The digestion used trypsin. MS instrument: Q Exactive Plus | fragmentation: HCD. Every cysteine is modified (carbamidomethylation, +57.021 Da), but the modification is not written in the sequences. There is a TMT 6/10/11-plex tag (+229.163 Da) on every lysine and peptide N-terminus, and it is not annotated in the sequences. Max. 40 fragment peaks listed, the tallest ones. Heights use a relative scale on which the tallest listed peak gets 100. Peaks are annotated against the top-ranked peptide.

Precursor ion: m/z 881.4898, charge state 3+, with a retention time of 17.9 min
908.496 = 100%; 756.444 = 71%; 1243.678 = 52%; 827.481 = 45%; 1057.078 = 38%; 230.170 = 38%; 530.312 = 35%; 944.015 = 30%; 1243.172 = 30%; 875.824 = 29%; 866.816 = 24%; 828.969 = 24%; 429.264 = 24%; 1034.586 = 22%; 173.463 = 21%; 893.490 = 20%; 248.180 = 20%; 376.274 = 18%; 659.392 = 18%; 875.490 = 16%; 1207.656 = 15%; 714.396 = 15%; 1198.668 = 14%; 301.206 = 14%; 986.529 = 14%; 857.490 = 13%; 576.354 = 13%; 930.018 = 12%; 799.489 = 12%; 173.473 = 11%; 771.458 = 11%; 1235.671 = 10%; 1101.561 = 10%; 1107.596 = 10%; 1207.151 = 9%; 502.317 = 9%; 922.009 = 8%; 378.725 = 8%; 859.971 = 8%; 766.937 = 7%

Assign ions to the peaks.
whole tag = 230.170, b1 = 301.206, y1 = 376.274, y5²⁺ = 378.725, b2 = 429.264, a3 = 502.317, b3 = 530.312, y4 = 659.392, b5 = 714.396, y5 = 756.444, b10²⁺ = 771.458, a6 = 799.489, b6 = 827.481, b11²⁺ = 828.969, y6 = 857.490, y11²⁺ = 859.971, prec-H2O³⁺ = 875.490, prec-H2O³⁺ 13C = 875.824, b12²⁺ = 893.490, y12²⁺ = 908.496, b13²⁺ = 944.015, y7 = 986.529, y15²⁺ = 1057.078, y8 = 1101.561, y16²⁺ = 1107.596

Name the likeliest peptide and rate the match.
{"AQTPSLPPYKDETPPGEK": 0.99}

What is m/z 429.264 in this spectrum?
The signal at m/z 429.264 is annotated b2: the first 2 residues (AQ), charge 1+.

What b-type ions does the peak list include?
b1, b2, b3, b5, b6, b10, b11, b12 and b13.